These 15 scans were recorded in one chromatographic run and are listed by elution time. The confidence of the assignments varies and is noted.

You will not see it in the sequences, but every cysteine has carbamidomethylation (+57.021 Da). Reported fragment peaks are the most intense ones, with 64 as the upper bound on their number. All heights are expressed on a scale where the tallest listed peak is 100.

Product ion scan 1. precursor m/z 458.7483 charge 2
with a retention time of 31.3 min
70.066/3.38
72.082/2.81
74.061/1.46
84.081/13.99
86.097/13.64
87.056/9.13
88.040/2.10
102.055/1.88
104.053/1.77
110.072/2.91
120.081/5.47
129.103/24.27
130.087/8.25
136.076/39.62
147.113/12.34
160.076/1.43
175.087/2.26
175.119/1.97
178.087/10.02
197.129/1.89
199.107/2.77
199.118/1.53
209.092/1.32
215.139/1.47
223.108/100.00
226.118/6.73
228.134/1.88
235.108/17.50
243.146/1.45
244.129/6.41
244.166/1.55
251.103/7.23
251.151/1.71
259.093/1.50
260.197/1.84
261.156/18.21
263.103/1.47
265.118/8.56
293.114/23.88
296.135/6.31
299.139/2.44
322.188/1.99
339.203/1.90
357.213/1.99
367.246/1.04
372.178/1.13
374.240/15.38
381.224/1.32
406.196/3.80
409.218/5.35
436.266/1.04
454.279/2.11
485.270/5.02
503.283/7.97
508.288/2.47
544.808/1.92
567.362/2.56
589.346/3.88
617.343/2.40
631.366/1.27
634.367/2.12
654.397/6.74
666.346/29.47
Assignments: y1 +K 147.113, y5 567.362, y6 +S 654.397, b2 +DF 263.103, y1-18 129.103, y1-17 130.087, a1 88.040, a2 235.108, imm V 72.082, imm K-17 84.081, imm L/I 86.097, imm H 110.072, imm F 120.081
Rank 1: DFSAHIVK (0.65); else other (0.35)
Neutral mass: 915.482 Da
Probably co-isolated: RPLSYKEELLK [z=3] - y2 260.197, b3 367.246, b4 454.279, b5 617.343, y5 631.366

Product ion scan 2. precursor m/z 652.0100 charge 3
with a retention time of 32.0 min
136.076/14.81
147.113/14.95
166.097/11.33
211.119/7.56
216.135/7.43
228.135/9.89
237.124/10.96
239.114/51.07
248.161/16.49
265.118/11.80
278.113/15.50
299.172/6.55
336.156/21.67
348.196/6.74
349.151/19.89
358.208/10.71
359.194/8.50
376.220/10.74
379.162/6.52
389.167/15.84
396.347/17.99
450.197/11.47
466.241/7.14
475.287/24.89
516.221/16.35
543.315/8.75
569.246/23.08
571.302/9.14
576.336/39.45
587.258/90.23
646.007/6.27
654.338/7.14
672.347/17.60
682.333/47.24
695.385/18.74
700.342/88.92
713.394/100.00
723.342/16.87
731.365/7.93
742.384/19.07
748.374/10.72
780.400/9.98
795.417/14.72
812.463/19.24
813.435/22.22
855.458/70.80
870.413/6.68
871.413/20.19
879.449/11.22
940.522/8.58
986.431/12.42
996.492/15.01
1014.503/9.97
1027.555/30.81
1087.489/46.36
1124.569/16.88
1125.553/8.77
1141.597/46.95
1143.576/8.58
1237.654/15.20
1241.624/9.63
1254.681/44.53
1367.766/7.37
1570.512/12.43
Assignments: y1 +K 147.113, y2 +T 248.161, y3 +Q 376.220, y4 +V 475.287, y5 +T 576.336, y6 +H 713.394, y7 +V 812.463, y8 +Q 940.522, y9 +S 1027.555, y10 +N 1141.597, y10^2 571.302, y11 +I 1254.681, y12 +I 1367.766, b2 +HT 239.114, b4 +YN 516.221, b5 +A 587.258, b6 +I 700.342, b9 +INS 1014.503, b11 +QV 1241.624, y3-18 358.208, y3-17 359.194, y6-18 695.385, y6-18^2 348.196, y11-17 1237.654, b5-18 569.246, b6-18 682.333, b7-18 795.417, b9-18 996.492, b13-18^2 731.365, a2 211.119, a6 672.347, parent-18^3 646.007, int(IN) 228.135, int(TY-28) 237.124, int(TY) 265.118, int(YN) 278.113, int(NAI) 299.172, int(YNA) 349.151, int(TYN) 379.162, int(TYNA) 450.197, int(QVHT) 466.241, imm Y 136.076
Rank 1: HTYNAIINSQVHTVQTK (0.99)
Mass error: +0.7 ppm; Explained intensity: 71%; Backbone bonds with an ion: 14 of 16; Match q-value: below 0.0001; Neutral mass: 1953.008 Da; Order not fixed by the main ion series: H1-T2, Y3-N4

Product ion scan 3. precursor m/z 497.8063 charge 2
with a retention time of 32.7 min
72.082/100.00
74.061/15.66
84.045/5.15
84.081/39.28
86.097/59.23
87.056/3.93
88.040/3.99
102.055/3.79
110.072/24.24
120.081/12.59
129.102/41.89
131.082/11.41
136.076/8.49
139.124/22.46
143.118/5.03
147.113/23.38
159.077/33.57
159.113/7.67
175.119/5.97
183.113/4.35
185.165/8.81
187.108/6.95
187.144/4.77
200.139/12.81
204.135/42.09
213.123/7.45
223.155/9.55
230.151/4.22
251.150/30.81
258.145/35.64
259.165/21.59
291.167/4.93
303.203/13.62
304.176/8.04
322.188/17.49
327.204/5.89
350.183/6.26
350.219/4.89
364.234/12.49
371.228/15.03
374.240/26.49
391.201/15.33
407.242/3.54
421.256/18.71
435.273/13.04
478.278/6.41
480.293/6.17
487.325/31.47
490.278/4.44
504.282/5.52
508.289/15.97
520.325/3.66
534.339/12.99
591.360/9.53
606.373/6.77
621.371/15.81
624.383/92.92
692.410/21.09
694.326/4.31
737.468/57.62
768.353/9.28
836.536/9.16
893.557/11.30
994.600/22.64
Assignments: y1 +K 147.113, y2 +G 204.135, y3 +V 303.203, y4 +A 374.240, y5 +L 487.325, y6 +H 624.383, y7 +I 737.468, y8 +V 836.536, y9 +G 893.557, b2 +TG 159.077, b3 +V 258.145, b4 +I 371.228, b5 +H 508.289, b6 +L 621.371, b7 +A 692.410, y1-18 129.102, y2-17 187.108, b5-18 490.278, a1 74.061, a2 131.082, a3 230.151, a5 480.293, parent 994.600, int(IH-28) 223.155, int(IH) 251.150, int(HLA) 322.188, int(VIH) 350.219, int(IHL) 364.234, int(GVIH) 407.242, int(HLAV) 421.256, int(IHLA) 435.273, imm V 72.082, imm K-17 84.081, imm L/I 86.097, imm H 110.072
Rank 1: TGVIHLAVGK (0.99)
Mass error: +0.9 ppm; Explained intensity: 79%; Backbone bonds with an ion: 9 of 9; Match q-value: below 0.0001; Neutral mass: 993.598 Da; Order not fixed by the main ion series: none

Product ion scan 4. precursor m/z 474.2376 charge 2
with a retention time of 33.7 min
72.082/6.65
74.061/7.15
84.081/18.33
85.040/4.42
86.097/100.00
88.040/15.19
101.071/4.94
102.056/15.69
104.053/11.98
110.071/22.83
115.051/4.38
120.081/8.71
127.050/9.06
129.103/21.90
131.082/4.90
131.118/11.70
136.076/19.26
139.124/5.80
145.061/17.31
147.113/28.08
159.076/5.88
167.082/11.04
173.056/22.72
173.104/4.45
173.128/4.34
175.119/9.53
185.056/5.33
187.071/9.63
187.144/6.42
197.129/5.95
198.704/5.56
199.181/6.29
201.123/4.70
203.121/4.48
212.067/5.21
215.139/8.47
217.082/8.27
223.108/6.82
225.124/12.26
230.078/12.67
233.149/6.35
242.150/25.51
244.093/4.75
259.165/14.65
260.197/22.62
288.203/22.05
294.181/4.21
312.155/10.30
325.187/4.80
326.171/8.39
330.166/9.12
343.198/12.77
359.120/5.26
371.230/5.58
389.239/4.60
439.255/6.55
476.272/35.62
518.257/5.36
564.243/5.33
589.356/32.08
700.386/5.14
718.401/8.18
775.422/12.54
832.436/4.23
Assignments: y1 +K 147.113, y2 +I 260.197, y3 +E 389.239, y4 +S 476.272, y5 +L 589.356, y6 +E 718.401, y7 +G 775.422, y8 +G 832.436, b2 +DG 173.056, b3 +G 230.078, b4 +E 359.120, y1-18 129.103, y3-18 371.230, y6-18 700.386, b3-18 212.067, a1 88.040, a2 145.061, int(GG) 115.051, int(GE-28) 159.076, int(LS-28) 173.128, int(GE) 187.071, int(LS) 201.123, int(SE) 217.082, int(GGE) 244.093, int(ELS-18) 312.155, int(ELS) 330.166, imm K-17 84.081, imm L/I 86.097, imm E 102.056
Rank 1: DGGELSEIK (0.99)
Mass error: -0.1 ppm; Explained intensity: 59%; Backbone bonds with an ion: 8 of 8; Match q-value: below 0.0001; Neutral mass: 946.461 Da; Order not fixed by the main ion series: none

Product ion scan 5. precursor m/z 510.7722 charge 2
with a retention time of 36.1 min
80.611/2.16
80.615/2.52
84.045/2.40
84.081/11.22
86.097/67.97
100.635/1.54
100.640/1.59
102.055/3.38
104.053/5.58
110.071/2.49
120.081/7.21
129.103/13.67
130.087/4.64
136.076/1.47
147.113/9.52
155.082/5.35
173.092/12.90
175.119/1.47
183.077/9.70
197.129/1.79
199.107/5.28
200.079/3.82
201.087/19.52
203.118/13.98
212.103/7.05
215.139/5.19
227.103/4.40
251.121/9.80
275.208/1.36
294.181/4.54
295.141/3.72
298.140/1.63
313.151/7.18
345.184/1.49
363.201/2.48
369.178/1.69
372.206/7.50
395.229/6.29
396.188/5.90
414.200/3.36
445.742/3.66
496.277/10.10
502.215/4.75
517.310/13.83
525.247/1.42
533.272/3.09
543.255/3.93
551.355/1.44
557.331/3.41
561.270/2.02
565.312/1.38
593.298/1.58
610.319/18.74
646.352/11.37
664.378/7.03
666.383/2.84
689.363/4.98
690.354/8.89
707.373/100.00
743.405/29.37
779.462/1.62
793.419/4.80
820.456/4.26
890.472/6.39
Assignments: y1 +K 147.113, y2 +F 294.181, y3 +T 395.229, y4 +T 496.277, y5 +N 610.319, y6 +P 707.373, y7 +L 820.456, b2 +EA 201.087, y1-18 129.103, y1-17 130.087, y5-17 593.298, y6-18 689.363, y6-18^2 345.184, b2-18 183.077, a1 102.055, a2 173.092, int(PN) 212.103, int(PNT-18) 295.141, int(PNT) 313.151, int(PNTT) 414.200, int(PNTTF) 561.270, imm E-18 84.045, imm K-17 84.081, imm L/I 86.097, imm F 120.081
Rank 1: EALPNTTFK (0.99)
Mass error: +1.1 ppm; Explained intensity: 63%; Backbone bonds with an ion: 7 of 8; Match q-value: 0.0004; Neutral mass: 1019.530 Da; Order not fixed by the main ion series: E1-A2

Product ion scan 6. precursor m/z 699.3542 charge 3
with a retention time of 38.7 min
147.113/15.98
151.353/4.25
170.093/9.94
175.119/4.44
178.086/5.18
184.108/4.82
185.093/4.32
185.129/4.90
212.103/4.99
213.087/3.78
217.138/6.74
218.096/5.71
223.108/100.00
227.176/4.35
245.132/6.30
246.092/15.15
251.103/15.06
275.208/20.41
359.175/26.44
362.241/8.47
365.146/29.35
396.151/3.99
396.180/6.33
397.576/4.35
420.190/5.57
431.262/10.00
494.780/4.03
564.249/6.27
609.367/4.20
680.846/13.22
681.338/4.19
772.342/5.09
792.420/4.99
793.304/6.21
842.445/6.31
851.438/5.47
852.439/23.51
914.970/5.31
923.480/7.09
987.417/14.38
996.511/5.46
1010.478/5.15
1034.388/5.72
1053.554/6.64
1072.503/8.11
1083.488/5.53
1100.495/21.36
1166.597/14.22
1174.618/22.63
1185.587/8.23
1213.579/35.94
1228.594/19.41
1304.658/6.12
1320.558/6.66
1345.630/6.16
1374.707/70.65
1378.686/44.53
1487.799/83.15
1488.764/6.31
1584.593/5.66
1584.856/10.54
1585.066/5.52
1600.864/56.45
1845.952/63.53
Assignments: y1 +K 147.113, y2 +K 275.208, y8^2 494.780, y10 +AD 1174.618, y12 +AE 1374.707, y14 +LI 1600.864, y16 +NM 1845.952, y16^2 923.480, b2 +SY 251.103, b3 +N 365.146, y14-17^2 792.420, y16-17^2 914.970, a2 223.108, int(IA) 185.129, int(ML-28) 217.138, int(NM-28) 218.096, int(LI) 227.176, int(ML) 245.132, int(NM) 246.092, int(NML) 359.175
Rank 1: SYNMLIAEADDRNTNIKK (0.99)
Mass error: +1.9 ppm; Explained intensity: 50%; Backbone bonds with an ion: 8 of 17; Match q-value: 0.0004; Neutral mass: 2095.041 Da; Order not fixed by the main ion series: S1-Y2, A7-E8, A9-D10, D11-I16

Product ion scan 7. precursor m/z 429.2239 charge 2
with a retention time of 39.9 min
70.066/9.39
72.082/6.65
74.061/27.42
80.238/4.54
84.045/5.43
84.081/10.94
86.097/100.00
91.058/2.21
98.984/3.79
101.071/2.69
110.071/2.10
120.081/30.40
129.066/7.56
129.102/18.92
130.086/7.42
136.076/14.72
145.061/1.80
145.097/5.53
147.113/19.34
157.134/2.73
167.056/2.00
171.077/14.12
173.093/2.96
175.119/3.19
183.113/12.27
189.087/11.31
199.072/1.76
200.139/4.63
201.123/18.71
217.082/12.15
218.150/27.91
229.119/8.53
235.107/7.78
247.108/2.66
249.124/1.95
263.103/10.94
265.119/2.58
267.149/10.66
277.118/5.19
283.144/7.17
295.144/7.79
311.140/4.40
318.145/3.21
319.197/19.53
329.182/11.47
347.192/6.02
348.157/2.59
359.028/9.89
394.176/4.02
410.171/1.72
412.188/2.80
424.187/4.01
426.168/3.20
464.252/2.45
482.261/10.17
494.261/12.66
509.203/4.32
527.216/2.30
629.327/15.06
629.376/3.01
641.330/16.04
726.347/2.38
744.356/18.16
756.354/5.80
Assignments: y1 +K 147.113, y2 +A 218.150, y3 +T 319.197, y4 +Y 482.261, y5 +F 629.327, y6 +D 744.356, b2 +LD 229.119, y1-18 129.102, y1-17 130.086, y2-18 200.139, y4-18 464.252, y6-18 726.347, a2 201.123, int(TA-28) 145.097, int(TA) 173.093, int(DF-28) 235.107, int(YT-18) 247.108, int(DF) 263.103, int(YT) 265.119, int(FY-28) 283.144, int(FY) 311.140, int(FYT-18) 394.176, int(FYT) 412.188, int(DFY) 426.168, int(DFYT) 527.216, imm T 74.061, imm K-17 84.081, imm L/I 86.097, imm F 120.081, imm Y 136.076
Rank 1: LDFYTAK (0.99)
Mass error: +0.2 ppm; Explained intensity: 66%; Backbone bonds with an ion: 6 of 6; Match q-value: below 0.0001; Neutral mass: 856.433 Da; Order not fixed by the main ion series: none
Probably co-isolated: TDFFEAK [z=2] - b2 217.082, y3 347.192, y4 494.261, y5 641.330, y6 756.354

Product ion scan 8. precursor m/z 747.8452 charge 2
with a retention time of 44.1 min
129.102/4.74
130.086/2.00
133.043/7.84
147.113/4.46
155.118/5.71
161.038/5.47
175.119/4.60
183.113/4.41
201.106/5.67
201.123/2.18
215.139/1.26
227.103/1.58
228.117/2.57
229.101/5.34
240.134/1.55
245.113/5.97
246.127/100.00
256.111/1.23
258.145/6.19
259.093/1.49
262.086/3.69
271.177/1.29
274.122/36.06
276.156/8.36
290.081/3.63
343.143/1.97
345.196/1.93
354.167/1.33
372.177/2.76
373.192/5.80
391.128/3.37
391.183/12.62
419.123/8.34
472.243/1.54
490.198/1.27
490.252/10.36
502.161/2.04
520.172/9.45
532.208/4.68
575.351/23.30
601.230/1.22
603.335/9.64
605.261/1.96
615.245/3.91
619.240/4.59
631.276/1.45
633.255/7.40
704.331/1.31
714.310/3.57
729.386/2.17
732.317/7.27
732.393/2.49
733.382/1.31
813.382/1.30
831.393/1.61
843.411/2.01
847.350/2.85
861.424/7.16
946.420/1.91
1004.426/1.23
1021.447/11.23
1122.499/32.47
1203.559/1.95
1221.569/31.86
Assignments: y1 +K 147.113, y2 +E 276.156, y3 +D 391.183, y4 +V 490.252, y5 +L 603.335, y7 +EE 861.424, y8 +C 1021.447, y9 +T 1122.499, y10 +V 1221.569, b2 +CI 274.122, b3 +V 373.192, y1-18 129.102, y1-17 130.086, y2-18 258.145, y4-18 472.243, y7-18 843.411, y8-17 1004.426, y10-18 1203.559, b2-18 256.111, a1 133.043, a2 246.127, a3 345.196, int(VT-18) 183.113, int(VT) 201.123, int(EE) 259.093, int(TC) 262.086, int(CE) 290.081, int(EEL-18) 354.167, int(EEL) 372.177, int(TCE) 391.128, int(CEE) 419.123, int(VTCE) 490.198, int(TCEE) 520.172, int(CEEL) 532.208
Rank 1: CIVTCEELVDEK (0.99)
Mass error: +1.1 ppm; Explained intensity: 75%; Backbone bonds with an ion: 9 of 11; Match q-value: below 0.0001; Neutral mass: 1493.676 Da; Order not fixed by the main ion series: C1-I2

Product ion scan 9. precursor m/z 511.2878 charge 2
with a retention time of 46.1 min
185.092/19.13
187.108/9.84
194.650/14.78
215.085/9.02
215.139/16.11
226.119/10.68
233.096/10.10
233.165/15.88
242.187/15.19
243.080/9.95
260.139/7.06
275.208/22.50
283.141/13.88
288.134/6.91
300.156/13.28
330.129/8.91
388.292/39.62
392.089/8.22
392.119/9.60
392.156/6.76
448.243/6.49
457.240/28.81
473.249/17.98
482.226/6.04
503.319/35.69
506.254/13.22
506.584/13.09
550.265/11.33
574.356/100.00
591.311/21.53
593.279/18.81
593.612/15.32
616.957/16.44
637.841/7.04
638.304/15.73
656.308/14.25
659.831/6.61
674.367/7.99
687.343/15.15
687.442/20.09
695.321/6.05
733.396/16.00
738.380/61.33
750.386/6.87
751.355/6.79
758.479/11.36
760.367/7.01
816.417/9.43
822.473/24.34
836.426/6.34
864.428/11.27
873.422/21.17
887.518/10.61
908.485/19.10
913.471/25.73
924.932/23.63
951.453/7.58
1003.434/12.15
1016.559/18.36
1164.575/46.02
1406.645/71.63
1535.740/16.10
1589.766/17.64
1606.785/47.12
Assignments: y7 591.311, y8 +F 738.380, y10 +GI 908.485, y2-17 187.108
Rank 1: LGIFSGSGVGK (0.90)
Mass error: +0.6 ppm; Explained intensity: 10%; Backbone bonds with an ion: 3 of 10; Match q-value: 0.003; Neutral mass: 1020.561 Da; Order not fixed by the main ion series: G2-I3, S5-K11

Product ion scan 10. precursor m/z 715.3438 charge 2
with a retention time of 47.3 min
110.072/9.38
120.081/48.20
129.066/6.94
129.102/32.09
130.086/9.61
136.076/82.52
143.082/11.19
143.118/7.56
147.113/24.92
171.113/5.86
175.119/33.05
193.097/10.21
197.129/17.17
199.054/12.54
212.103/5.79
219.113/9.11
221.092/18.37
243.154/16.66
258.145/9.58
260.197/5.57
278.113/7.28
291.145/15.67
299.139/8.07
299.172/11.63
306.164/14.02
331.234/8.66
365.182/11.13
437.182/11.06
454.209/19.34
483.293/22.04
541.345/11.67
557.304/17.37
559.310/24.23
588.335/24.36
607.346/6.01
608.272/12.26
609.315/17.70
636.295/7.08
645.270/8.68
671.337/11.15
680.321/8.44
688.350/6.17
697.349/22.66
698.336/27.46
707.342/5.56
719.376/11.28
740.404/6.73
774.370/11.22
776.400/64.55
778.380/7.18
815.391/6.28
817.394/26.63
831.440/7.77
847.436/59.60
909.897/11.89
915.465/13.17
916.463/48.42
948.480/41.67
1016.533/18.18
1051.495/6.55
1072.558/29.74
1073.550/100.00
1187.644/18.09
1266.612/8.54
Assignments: y1 +K 147.113, y2 +I 260.197, y3 +A 331.234, y6 +GAE 588.335, y7 +M 719.376, y8 +G 776.400, y9 +A 847.436, y10 +T 948.480, y14 1266.612, b2 +YG 221.092, b3 +G 278.113, y1-18 129.102, y1-17 130.086, a2 193.097, imm F 120.081, imm Y 136.076
Rank 1: YGGGFTAGMGAEAIK (0.99)
Mass error: +1.6 ppm; Explained intensity: 38%; Backbone bonds with an ion: 11 of 14; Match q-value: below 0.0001; Neutral mass: 1428.673 Da; Order not fixed by the main ion series: G4-F5, G10-E12

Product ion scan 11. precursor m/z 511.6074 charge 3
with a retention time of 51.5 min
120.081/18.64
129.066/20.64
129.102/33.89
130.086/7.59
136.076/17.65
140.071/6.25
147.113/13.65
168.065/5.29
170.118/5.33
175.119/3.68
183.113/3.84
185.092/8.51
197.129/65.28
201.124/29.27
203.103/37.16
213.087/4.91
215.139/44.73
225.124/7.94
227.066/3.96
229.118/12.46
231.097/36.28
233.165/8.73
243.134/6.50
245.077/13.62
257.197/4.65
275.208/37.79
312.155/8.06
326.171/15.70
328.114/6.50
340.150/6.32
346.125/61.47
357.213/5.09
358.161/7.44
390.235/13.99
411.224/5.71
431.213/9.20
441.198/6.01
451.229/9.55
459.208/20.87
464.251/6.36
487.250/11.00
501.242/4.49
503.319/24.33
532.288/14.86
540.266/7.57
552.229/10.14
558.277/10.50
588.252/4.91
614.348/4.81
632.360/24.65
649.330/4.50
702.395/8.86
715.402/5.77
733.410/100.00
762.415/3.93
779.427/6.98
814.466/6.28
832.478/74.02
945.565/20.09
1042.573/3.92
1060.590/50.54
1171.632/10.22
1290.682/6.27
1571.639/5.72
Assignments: y1 +K 147.113, y2 +K 275.208, y3 +D 390.235, y4 +L 503.319, y5 +E 632.360, y6 +T 733.410, y7 +V 832.478, y8 +I 945.565, y9 +D 1060.590, y11 +TE 1290.682, b2 +EI 243.134, b5 +TED 588.252, y1-18 129.102, y1-17 130.086, y2-18 257.197, y5-18 614.348, y6-18 715.402, y7-18 814.466, y9-18 1042.573, y10-18 1171.632, b2-18 225.124, b3-18 326.171, a2 215.139, int(VT-18) 183.113, int(VT) 201.124, int(TE-28) 203.103, int(TE-18) 213.087, int(ED-18) 227.066, int(DI) 229.118, int(TE) 231.097, int(ED) 245.077, int(TED-18) 328.114, int(EDI-18) 340.150, int(TED) 346.125, int(LDK) 357.213, int(EDI) 358.161, int(ITED) 459.208
Rank 1: EITEDIVTELDKK (0.99)
Mass error: +1.5 ppm; Explained intensity: 72%; Backbone bonds with an ion: 10 of 12; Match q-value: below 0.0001; Neutral mass: 1531.800 Da; Order not fixed by the main ion series: E1-I2, T3-E4

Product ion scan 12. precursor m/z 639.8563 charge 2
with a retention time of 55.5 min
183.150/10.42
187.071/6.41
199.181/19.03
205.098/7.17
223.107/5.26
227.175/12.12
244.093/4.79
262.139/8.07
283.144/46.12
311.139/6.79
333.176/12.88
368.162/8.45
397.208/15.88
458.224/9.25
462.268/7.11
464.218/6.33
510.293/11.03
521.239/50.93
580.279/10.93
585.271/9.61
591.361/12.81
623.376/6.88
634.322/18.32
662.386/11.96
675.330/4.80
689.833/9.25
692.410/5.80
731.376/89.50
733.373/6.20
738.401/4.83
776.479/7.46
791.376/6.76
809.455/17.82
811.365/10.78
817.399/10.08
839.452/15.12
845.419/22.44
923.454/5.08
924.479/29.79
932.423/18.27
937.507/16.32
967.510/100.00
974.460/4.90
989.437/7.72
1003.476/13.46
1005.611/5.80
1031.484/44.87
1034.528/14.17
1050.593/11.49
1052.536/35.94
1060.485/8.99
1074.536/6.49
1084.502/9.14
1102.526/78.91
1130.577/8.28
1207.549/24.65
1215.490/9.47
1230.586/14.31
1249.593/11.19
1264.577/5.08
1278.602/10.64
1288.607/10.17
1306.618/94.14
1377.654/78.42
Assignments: y4 462.268, y6 +SL 662.386, y7 +F 809.455, y8 +D 924.479, y9 +Q 1052.536, b2 +IL 227.175, y9-18 1034.528, a2 199.181
Rank 1: ILQDFSLTVSR (0.90)
Mass error: +0.1 ppm; Explained intensity: 12%; Backbone bonds with an ion: 5 of 10; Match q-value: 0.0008; Neutral mass: 1277.698 Da; Order not fixed by the main ion series: S6-L7, T8-R11
Probably co-isolated: HGKDHEIDVAFGAFGENPIGMADK [z=4] - y2 262.139, y3 333.176, y4 464.218, y5 521.239, y6 634.322, y7 731.376, b7 817.399, y8 845.419, b8 932.423, y9 974.460, y10 1031.484, b10 1102.526, b11 1249.593, b12 1306.618, b13 1377.654

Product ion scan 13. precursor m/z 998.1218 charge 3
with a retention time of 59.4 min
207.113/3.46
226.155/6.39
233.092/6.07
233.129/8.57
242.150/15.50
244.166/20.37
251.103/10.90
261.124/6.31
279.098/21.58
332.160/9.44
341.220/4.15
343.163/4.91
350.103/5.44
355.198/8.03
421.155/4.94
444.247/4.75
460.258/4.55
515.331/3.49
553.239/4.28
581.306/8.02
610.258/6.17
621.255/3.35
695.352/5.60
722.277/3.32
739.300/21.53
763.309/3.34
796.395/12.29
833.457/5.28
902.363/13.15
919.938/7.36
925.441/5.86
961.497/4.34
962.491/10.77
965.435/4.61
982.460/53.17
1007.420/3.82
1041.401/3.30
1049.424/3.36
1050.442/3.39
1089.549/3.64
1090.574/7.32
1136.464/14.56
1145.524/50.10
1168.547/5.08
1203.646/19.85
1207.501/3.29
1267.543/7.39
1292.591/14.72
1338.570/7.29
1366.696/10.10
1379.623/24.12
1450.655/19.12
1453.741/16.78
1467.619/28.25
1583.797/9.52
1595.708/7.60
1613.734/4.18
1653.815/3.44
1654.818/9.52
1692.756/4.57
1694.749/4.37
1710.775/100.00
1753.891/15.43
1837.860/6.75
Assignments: y2 +PK 244.166, y4 +AE 444.247, y5 +H 581.306, y6 +N 695.352, y7 +T 796.395, y8 +E 925.441, y9 +G 982.460, y10 +Y 1145.524, y11 +F 1292.591, y13 +AS 1450.655, y15 +PY 1710.775, y16^2 +K 919.938, b2 +YD 279.098, b5 +IND 621.255, b8 +SM[+15.9949]W 1041.401, b11 +LKP 1379.623, b13 +YA 1613.734, y2-18 226.155, y3-18 355.198, y9-17 965.435, y15-18 1692.756, b9-18 1136.464, b13-18 1595.708, a2 251.103, int(PY-28) 233.129, int(PY) 261.124, int(PYA) 332.160, int(DIN) 343.163, int(DSM[+15.9949]) 350.103, int(SM[+15.9949]W) 421.155, int(KPYA) 460.258
Rank 1: YDINDSM[+15.9949]WLKPYASFYGETNHAEPK (0.99)
Mass error: +1.7 ppm; Explained intensity: 63%; Backbone bonds with an ion: 17 of 24; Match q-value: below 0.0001; Neutral mass: 2991.344 Da; Order not fixed by the main ion series: Y1-D2, I3-D5, S6-W8, A22-E23, P24-K25

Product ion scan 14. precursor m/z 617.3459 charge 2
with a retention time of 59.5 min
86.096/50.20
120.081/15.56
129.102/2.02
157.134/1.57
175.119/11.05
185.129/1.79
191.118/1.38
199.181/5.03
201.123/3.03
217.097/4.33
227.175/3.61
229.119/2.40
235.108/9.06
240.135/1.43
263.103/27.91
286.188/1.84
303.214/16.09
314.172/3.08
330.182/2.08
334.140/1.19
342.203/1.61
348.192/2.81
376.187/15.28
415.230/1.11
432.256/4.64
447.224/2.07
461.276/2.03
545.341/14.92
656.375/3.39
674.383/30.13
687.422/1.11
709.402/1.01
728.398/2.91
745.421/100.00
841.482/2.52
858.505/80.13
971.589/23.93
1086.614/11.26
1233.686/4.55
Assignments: y1 +R 175.119, y2 +K 303.214, y3 +E 432.256, y4 +I 545.341, y5 +E 674.383, y6 +A 745.421, y7 +L 858.505, y8 +I 971.589, y9 +D 1086.614, b2 +FD 263.103, b3 +I 376.187, y2-17 286.188, y3-17 415.230, y5-18 656.375, y6-17 728.398, y7-17 841.482, a2 235.108, a3 348.192, parent 1233.686, int(LA-28) 157.134, int(LA) 185.129, int(IL-28) 199.181, int(DI-28) 201.123, int(IL) 227.175, int(DI) 229.119, int(LAE) 314.172, int(DIL) 342.203, imm L/I 86.096, imm F 120.081
Rank 1: FDILAEIEKR (0.99)
Mass error: +0.6 ppm; Explained intensity: 96%; Backbone bonds with an ion: 9 of 9; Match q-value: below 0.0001; Neutral mass: 1232.677 Da; Order not fixed by the main ion series: none

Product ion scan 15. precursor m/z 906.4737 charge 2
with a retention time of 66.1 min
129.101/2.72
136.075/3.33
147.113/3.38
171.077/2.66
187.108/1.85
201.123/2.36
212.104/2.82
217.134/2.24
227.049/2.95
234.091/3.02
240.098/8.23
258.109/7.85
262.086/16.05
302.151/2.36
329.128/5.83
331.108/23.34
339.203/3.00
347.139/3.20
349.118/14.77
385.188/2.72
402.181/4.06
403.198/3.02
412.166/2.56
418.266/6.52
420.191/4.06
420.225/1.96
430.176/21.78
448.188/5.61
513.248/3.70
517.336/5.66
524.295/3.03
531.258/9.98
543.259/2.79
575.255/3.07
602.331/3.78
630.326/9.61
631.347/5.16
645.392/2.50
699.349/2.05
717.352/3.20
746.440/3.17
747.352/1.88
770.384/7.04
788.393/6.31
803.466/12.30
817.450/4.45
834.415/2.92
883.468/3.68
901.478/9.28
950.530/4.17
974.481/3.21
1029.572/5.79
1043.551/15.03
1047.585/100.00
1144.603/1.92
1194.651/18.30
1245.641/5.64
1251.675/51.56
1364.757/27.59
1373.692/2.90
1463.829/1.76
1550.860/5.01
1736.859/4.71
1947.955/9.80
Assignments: y1 +K 147.113, y4 +SAI 418.266, y5 +V 517.336, y6 +Q 645.392, y7 +T 746.440, y8 +G 803.466, y9 +F 950.530, y10 +P 1047.585, y10^2 524.295, y11 +F 1194.651, y12 +G 1251.675, y13 +I 1364.757, y14 +V 1463.829, y15 +S 1550.860, b2 +TC 262.086, b3 +S 349.118, b4 +V 448.188, y1-18 129.101, y10-18 1029.572, b3-18 331.108, b4-18 430.176, b5-18 543.259, b7-18 747.352, a2 234.091, a4 420.191, int(SV) 187.108, int(GFP) 302.151, int(CSV-18) 329.128, int(CSV) 347.139, int(PFGT) 403.198, int(PFGTQ) 531.258, int(PFGTQV) 630.326
Rank 1: TCSVIGFPFGTQVSAIK (0.99)
Mass error: +2.3 ppm; Explained intensity: 73%; Backbone bonds with an ion: 13 of 16; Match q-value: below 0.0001; Neutral mass: 1810.933 Da; Order not fixed by the main ion series: T1-C2, S14-I16

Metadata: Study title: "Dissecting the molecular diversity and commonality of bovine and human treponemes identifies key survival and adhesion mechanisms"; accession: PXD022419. Sample details: organism: Treponema phagedenis; material: cell pellet. Digestion protease: trypsin. Mass spectrometer used: Q Exactive.